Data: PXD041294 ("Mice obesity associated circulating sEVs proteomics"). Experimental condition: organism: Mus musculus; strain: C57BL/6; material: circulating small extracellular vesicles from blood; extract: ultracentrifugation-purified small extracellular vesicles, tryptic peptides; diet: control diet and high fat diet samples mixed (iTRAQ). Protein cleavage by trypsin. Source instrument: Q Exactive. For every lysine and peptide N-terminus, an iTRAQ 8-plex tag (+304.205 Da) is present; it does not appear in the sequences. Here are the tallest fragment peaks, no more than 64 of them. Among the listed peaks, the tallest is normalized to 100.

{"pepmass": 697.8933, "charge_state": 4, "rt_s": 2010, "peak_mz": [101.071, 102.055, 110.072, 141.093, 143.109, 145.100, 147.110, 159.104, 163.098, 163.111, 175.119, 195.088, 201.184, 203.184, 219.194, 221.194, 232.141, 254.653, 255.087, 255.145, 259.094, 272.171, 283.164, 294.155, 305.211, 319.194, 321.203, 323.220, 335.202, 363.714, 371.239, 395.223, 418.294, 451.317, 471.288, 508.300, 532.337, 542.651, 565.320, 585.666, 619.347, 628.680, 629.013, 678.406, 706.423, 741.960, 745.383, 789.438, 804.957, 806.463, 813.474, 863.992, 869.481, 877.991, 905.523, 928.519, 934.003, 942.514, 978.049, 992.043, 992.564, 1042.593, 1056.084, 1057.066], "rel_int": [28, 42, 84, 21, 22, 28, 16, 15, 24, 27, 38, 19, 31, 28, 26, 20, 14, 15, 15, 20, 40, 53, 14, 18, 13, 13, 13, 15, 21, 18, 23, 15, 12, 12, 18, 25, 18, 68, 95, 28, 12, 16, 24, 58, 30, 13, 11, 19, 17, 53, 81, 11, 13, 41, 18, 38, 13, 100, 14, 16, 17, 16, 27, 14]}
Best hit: LRPRPYLPNVDEEVQIGHVPR - near certain, 99%
Modified residues: only the fixed ones | Theoretical neutral mass: 2787.5451 Da | Mass error: -0.4 ppm | Bond coverage: 12 of 20 | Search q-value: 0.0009 | Precursor neutral mass: 2787.544 Da
Marked peaks: 101.071 -> immonium Q, 102.055 -> immonium E, 110.072 -> immonium H, 175.119 -> y1, 195.088 -> internal GH, 254.653 -> y4++, 255.145 -> y2-NH3, 259.094 -> internal EE, 272.171 -> y2, 283.164 -> y5++, 294.155 -> internal GHV, 305.211 -> tag ion, 371.239 -> y3, 395.223 -> y7-NH3++, 418.294 -> b1, 471.288 -> b9+++, 508.300 -> y4, 542.651 -> b11+++, 565.320 -> y5, 585.666 -> b12+++, 628.680 -> b13+++, 629.013 -> b13+++ 13C, 678.406 -> y6, 706.423 -> b9++, 789.438 -> y7-NH3, 804.957 -> b11-NH3++, 806.463 -> y7, 813.474 -> b11++, 869.481 -> b12-NH3++, 877.991 -> b12++, 905.523 -> y8, 934.003 -> b13-NH3++, 942.514 -> b13++, 992.043 -> b14++, 1056.084 -> b15++